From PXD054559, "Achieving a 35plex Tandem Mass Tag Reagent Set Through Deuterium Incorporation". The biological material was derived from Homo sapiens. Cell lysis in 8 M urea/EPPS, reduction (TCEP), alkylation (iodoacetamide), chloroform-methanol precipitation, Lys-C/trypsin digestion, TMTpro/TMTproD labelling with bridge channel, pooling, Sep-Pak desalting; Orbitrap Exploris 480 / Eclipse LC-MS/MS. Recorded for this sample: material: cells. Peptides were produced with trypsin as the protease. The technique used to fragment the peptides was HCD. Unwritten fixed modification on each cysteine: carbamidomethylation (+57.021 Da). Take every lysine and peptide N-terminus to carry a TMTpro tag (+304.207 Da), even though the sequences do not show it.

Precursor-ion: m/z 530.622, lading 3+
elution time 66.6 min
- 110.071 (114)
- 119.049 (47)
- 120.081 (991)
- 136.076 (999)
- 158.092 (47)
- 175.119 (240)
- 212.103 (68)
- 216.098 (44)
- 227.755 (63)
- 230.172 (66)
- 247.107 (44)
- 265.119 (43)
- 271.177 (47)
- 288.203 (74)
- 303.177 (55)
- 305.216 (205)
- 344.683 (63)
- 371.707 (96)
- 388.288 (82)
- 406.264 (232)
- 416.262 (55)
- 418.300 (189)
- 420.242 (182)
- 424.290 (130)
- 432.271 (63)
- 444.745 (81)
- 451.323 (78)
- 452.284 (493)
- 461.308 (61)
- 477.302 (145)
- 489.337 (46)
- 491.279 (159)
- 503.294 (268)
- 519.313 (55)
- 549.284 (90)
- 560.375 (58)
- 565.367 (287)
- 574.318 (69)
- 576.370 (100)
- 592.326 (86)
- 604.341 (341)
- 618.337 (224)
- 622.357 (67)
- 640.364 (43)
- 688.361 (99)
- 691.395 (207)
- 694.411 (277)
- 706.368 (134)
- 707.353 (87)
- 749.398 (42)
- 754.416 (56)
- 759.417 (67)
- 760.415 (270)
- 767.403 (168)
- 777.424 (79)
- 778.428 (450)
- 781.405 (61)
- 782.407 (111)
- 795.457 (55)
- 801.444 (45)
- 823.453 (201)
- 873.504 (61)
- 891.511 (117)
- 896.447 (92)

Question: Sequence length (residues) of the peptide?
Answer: A total of 10 residues.

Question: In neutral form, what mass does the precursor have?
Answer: Taking the proton mass 1.00728 off the m/z and then multiplying by 3 gives 1588.844 Da.

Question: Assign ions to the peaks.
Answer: 175.119 = y1, 288.203 = y2, 416.262 = y3, 503.294 = y4, 604.341 = y5, 767.403 = y6, 896.447 = y7, 452.284 = b1, 565.367 = b2, 694.411 = b3, 823.453 = b4, 158.092 = y1-NH3, 271.177 = y2-NH3, 749.398 = y6-H2O, 424.290 = a1, 795.457 = a4, 216.098 = internal SQ, 247.107 = internal YT-H2O, 265.119 = internal YT, 120.081 = Imm-F, 136.076 = Imm-Y, 305.216 = cleaved tag

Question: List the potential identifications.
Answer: FLEEYTSQLR - almost certain, 99%

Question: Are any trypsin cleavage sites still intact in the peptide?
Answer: No, none.

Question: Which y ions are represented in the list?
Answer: y1, y2, y3, y4, y5, y6 and y7.